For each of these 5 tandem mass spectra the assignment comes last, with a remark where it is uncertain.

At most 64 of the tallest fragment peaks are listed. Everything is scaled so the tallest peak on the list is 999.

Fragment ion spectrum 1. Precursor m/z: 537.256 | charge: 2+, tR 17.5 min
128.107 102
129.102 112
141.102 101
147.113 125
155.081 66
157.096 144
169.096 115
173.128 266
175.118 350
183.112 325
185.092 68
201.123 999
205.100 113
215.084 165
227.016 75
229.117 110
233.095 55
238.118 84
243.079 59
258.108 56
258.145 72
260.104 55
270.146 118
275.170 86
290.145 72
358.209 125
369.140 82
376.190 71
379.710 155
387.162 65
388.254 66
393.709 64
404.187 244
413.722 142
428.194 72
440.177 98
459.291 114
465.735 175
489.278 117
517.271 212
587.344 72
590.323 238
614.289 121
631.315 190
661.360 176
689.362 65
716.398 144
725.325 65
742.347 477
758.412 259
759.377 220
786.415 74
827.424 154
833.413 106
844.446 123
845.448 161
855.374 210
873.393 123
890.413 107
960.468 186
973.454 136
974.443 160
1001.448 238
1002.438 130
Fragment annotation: 175.118 (y1 +R), 290.145 (y2 +D), 404.187 (y3 +N), 517.271 (y4 +L), 631.315 (y5 +N), 742.347 (y6 +Q[Ammonia-loss]), 873.393 (y7 +M), 974.443 (y8 +T), 201.123 (b2 +VT), 387.162 (y3-NH3), 614.289 (y5-NH3), 725.325 (y6-NH3), 855.374 (y7-H2O), 428.194 (y7-H2O++), 183.112 (b2-H2O), 173.128 (a2), 205.100 (int(TM-CO)), 215.084 (int(MQ[Ammonia-loss]-CO)), 233.095 (int(TM)), 243.079 (int(MQ[Ammonia-loss]))
Ranking:
#1 VTMQ[Ammonia-loss]NLNDR, tentative
#2 VTMQN[Ammonia-loss]LNDR, doubtful

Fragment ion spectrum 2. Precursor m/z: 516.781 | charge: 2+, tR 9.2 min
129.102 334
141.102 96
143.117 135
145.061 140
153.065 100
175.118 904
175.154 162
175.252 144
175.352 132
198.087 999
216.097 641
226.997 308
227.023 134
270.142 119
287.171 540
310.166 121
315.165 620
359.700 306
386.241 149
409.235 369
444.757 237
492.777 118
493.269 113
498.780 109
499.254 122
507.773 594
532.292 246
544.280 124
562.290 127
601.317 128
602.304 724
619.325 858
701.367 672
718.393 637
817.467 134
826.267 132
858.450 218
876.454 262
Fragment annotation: 175.118 (y1 +R), 532.292 (y5), 619.325 (y6 +S), 310.166 (y6++), 718.393 (y7 +V), 359.700 (y7++), 817.467 (y8 +V), 409.235 (y8++), 444.757 (y9++ +A), 145.061 (b2 +GS), 216.097 (b3 +A), 315.165 (b4 +V), 601.317 (y6-H2O), 602.304 (y6-NH3), 701.367 (y7-NH3), 198.087 (b3-H2O), 287.171 (a4), 507.773 (parent-H2O++)
Ranking:
#1 GSAVVSGGSRR, confident

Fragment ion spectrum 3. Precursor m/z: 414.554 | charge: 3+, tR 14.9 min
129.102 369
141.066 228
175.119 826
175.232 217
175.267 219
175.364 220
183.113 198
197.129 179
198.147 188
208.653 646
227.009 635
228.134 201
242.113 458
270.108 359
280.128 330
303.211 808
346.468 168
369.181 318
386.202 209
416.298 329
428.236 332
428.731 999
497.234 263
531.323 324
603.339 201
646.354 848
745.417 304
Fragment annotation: 175.119 (y1 +R), 303.211 (y2 +K), 416.298 (y3 +I), 208.653 (y3++), 531.323 (y4 +D), 646.354 (y5 +D), 745.417 (y6 +V), 141.066 (b2 +GT[Dehydrated]), 270.108 (b3 +E), 369.181 (b4 +V), 497.234 (b5 +Q), 428.236 (y7-H2O++), 428.731 (y7-NH3++), 242.113 (a3), 228.134 (int(VQ))
Ranking:
#1 GT[Dehydrated]EVQVDDIKR, tentative
#2 GTE[Dehydrated]VQVDDIKR, doubtful

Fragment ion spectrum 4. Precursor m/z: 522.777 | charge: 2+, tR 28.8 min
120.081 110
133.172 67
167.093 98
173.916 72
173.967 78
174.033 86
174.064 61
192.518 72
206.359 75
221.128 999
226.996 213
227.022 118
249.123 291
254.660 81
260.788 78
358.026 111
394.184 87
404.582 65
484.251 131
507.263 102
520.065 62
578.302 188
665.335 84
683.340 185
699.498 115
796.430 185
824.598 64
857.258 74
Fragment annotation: 484.251 (y4), 683.340 (y6 +AQ), 796.430 (y7 +L), 249.123 (b2 +TF), 665.335 (y6-H2O), 221.128 (a2), 394.184 (int(AQH[Carbamidomethyl])), 120.081 (imm. F)
Ranking:
#1 TFLAQH[Carbamidomethyl]ASL, doubtful

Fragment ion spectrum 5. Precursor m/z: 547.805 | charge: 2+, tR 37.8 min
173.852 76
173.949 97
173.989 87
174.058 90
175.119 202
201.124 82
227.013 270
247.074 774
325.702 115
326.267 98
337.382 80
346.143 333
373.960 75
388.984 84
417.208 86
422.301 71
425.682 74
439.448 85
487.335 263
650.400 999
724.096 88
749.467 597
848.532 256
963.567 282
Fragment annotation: 175.119 (y1 +R), 487.335 (y4 +ALK), 650.400 (y5 +Y), 325.702 (y5++), 749.467 (y6 +V), 848.532 (y7 +V), 963.567 (y8 +D), 247.074 (b2 +MD), 346.143 (b3 +V)
Ranking:
#1 MDVVYALKR, confident

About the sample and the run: The sample derives from Homo sapiens. Experimental condition: treatment: bait: KAT6A-P300 fusion. The peptides result from digestion with trypsin. Spectra from Orbitrap Exploris 480, fragmentation method HCD.